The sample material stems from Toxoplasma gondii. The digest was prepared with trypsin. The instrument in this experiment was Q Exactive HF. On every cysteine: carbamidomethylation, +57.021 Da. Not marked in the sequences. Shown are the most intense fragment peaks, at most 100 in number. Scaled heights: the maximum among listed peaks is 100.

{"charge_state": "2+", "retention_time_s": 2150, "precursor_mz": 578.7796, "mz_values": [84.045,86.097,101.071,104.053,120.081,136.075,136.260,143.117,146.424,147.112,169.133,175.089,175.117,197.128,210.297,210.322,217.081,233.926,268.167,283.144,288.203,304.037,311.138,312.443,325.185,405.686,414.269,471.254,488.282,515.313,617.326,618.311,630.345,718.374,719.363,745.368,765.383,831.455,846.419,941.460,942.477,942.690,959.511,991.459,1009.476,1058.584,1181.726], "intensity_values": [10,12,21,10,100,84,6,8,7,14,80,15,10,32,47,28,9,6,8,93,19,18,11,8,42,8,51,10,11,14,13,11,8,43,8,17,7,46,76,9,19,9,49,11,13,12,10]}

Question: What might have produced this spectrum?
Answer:
1. FYTDDTPGLK (prob. 90%)
2. FYTEDSPGLK (prob. 10%)

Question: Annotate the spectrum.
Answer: 86.10 = Imm-L/I | 120.08 = Imm-F | 136.08 = Imm-Y | 147.11 = y1 | 217.08 = internal TD | 268.17 = internal PGL | 283.14 = a2 | 311.14 = b2 | 414.27 = y4 | 515.31 = y5 | 630.35 = y6 | 745.37 = y7 | 846.42 = y8 | 991.46 = y9-H2O | 1009.48 = y9

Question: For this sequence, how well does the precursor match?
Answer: From the calculated m/z, 578.7797, an error of -0.1 ppm follows.

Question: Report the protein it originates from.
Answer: Protein transport protein Sec61 subunit beta (TGME49_211040, A0A125YP59), residues 56 to 65.